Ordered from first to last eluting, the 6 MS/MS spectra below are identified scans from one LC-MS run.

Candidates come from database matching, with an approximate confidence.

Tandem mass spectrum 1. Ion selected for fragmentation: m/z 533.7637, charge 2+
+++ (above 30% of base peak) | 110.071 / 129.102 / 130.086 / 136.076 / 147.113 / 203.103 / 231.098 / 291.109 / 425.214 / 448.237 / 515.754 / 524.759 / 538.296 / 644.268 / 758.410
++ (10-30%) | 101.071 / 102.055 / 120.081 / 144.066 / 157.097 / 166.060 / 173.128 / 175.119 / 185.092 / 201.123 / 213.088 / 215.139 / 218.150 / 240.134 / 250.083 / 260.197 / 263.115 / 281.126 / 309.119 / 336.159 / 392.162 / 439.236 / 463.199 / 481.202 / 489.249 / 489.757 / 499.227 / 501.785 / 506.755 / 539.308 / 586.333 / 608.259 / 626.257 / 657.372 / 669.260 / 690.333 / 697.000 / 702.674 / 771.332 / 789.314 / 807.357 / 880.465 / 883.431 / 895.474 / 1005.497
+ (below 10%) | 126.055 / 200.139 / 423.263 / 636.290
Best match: (ac)-EHTAYYIK
Probability correct: 0.99
Precursor mass error: -0.2 ppm
Explained intensity: 52%
Precursor neutral mass: 1065.513 Da
Order not shown by the fragments: T3-A4
Labelled peaks: 102.06 (E immonium), 110.07 (H immonium), 129.10 (y1-H2O), 130.09 (y1-NH3), 136.08 (Y immonium), 144.07 (a1), 147.11 (y1), 260.20 (y2), 281.13 (a2), 291.11 (b2-H2O), 309.12 (b2), 423.26 (y3), 439.24 (y7-H2O++), 448.24 (y7++), 463.20 (b4-H2O), 481.20 (b4), 524.76 (p-H2O++), 626.26 (b5-H2O), 644.27 (b5), 758.41 (y6), 789.31 (b6-H2O), 895.47 (y7)

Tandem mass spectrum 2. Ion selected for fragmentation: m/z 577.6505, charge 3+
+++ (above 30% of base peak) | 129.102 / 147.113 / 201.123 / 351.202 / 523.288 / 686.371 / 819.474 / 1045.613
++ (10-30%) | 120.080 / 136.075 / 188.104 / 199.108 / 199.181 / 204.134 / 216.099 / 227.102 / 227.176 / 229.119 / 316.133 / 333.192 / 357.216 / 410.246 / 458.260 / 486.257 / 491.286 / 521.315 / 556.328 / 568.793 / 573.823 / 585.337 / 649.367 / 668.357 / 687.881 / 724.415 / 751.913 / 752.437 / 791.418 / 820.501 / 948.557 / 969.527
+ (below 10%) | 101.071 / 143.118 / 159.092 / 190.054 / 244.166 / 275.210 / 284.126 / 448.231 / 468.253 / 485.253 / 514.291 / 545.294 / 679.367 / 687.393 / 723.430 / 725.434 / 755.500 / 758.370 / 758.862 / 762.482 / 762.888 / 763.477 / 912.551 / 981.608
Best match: DLKEVTPEGLQM(ox)VKK
Probability correct: 0.99
Precursor mass error: +0.7 ppm
Explained intensity: 55%
Precursor neutral mass: 1729.930 Da
Order not shown by the fragments: D1-L2, P7-E8, M12-V13
Labelled peaks: 101.07 (Q immonium), 129.10 (y1-H2O), 147.11 (y1), 199.11 (TP internal), 201.12 (a2), 227.10 (PE internal), 229.12 (b2), 275.21 (y2), 284.13 (PEG internal), 357.22 (b3), 410.25 (y7++), 448.23 (b8-NH3++), 458.26 (a4), 468.25 (b4-H2O), 485.25 (b9++), 486.26 (b4), 514.29 (y9-H2O++), 521.32 (y4), 523.29 (y9++), 573.82 (y10++), 649.37 (y5), 668.36 (b6-H2O), 679.37 (y12-NH3++), 686.37 (b6), 687.88 (y12++), 751.91 (y13++), 819.47 (y7)

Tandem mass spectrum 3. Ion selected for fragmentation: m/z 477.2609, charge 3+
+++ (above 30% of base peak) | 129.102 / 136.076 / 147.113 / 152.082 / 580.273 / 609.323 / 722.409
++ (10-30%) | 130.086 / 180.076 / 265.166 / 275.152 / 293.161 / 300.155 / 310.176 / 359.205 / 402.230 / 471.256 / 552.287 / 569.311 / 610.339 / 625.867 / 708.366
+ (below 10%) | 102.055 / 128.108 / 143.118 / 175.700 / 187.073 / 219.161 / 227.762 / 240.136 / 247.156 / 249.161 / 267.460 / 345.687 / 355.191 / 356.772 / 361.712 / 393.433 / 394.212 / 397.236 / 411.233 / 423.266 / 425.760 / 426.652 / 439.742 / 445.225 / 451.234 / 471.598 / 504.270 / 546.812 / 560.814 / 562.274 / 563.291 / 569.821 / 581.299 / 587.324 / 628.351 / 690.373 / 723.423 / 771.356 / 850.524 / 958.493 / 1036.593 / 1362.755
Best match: (ac)-HITGEKLGELYK
Probability correct: 0.99
Precursor mass error: -0.3 ppm
Explained intensity: 76%
Precursor neutral mass: 1428.761 Da
Order not shown by the fragments: none
Labelled peaks: 102.06 (E immonium), 129.10 (y1-H2O), 130.09 (y1-NH3), 136.08 (Y immonium), 147.11 (y1), 152.08 (a1), 180.08 (b1), 187.07 (GE internal), 265.17 (a2), 275.15 (b2-H2O), 293.16 (b2), 300.16 (LGE internal), 310.18 (y2), 345.69 (b6-H2O++), 361.71 (y6++), 394.21 (b3), 402.23 (b7-H2O++), 411.23 (b7++), 423.27 (y3), 425.76 (y7++), 439.74 (b8++), 451.23 (b4), 471.26 (p-H2O+++), 504.27 (b9++), 552.29 (b10-NH3++), 560.81 (b10++), 569.31 (y10++), 580.27 (b5), 609.32 (y5), 708.37 (b6), 722.41 (y6)

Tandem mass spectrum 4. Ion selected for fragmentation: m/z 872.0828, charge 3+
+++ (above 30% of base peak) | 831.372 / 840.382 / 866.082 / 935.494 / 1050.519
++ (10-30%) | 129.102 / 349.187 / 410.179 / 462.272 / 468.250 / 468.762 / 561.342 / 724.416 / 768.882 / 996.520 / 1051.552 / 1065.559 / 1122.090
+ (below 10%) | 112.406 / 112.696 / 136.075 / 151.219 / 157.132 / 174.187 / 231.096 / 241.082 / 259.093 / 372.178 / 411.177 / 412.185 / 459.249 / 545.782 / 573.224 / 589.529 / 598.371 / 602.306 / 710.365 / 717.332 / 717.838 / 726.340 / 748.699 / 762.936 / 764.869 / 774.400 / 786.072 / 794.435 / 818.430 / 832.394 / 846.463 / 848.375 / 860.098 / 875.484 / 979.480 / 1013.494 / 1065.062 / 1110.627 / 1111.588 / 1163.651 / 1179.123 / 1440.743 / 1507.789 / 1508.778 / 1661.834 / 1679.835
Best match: (ac)-TDLNHENLKGGDDLDPNYVLSSR
Probability correct: 0.90
Precursor mass error: -1.6 ppm
Explained intensity: 53%
Precursor neutral mass: 2613.227 Da
Order not shown by the fragments: T1-D2, N4-L14, P16-Y18, S21-R23
Labelled peaks: 136.08 (Y immonium), 231.10 (a2), 241.08 (b2-H2O), 259.09 (b2), 349.19 (y3), 372.18 (b3), 459.25 (y8-H2O++), 462.27 (y4), 468.25 (y8++), 561.34 (y5), 717.33 (b13-H2O++), 717.84 (b13-H2O++ 13C), 831.37 (b15-H2O++), 840.38 (b15++), 866.08 (p-H2O+++), 935.49 (y8), 1050.52 (y9)

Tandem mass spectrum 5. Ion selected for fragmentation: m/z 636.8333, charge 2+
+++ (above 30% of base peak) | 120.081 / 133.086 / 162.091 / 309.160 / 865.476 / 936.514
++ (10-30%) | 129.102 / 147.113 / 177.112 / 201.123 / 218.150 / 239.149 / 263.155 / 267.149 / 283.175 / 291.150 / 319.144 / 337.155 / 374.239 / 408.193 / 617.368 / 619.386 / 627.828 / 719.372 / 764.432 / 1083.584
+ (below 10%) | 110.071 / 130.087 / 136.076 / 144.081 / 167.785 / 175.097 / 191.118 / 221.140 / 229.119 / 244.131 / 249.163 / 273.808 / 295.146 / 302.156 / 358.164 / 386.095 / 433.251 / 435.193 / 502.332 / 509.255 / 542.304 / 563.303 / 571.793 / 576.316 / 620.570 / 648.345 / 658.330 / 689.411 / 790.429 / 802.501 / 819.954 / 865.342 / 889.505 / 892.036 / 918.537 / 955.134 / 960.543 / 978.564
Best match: (ac)-FFATFDKGVAK
Probability correct: 0.99
Precursor mass error: -2.3 ppm
Explained intensity: 66%
Precursor neutral mass: 1271.652 Da
Order not shown by the fragments: G8-V9
Labelled peaks: 120.08 (F immonium), 129.10 (y1-H2O), 130.09 (y1-NH3), 147.11 (y1), 162.09 (a1), 201.12 (y2-NH3), 218.15 (y2), 244.13 (DK internal), 309.16 (a2), 319.14 (b2-H2O), 337.16 (b2), 374.24 (y4), 408.19 (b3), 433.25 (y8++), 502.33 (y5), 542.30 (y10++), 617.37 (y6), 627.83 (p-H2O++), 764.43 (y7), 865.48 (y8), 936.51 (y9), 1083.58 (y10)

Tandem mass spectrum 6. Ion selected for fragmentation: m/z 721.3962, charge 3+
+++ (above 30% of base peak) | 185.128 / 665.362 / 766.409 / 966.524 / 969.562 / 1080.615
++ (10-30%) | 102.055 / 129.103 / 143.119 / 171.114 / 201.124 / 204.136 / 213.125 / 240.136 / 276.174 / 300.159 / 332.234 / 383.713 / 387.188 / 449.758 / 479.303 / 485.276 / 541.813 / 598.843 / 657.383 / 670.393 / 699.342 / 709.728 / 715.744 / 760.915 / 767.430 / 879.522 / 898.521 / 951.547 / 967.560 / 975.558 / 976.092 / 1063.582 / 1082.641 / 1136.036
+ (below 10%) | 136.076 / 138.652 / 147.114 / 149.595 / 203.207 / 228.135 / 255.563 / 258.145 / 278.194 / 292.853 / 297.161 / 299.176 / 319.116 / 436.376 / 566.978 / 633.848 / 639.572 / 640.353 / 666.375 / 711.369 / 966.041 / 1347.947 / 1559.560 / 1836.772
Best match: (ac)-AVEKLSVEALNSLTGEFKGK
Probability correct: 0.90
Precursor mass error: +1.7 ppm
Explained intensity: 45%
Precursor neutral mass: 2161.167 Da
Order not shown by the fragments: A1-V2, E3-S6, V7-E8, S12-L13, G15-E16
Labelled peaks: 102.06 (E immonium), 129.10 (y1-H2O), 147.11 (y1), 185.13 (a2), 204.14 (y2), 213.13 (b2), 299.18 (ALN internal), 300.16 (VEA internal), 332.23 (y3), 383.71 (y7++), 387.19 (SVEA internal), 449.76 (b8++), 479.30 (y4), 485.28 (b9++), 541.81 (b10++), 598.84 (b11++), 633.85 (b12-NH3++), 665.36 (y6), 670.39 (b6), 766.41 (y7), 966.52 (y9), 975.56 (y18++)

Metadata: Organism(s): Homo sapiens. enzyme=trypsin. Peptides were fragmented with HCD.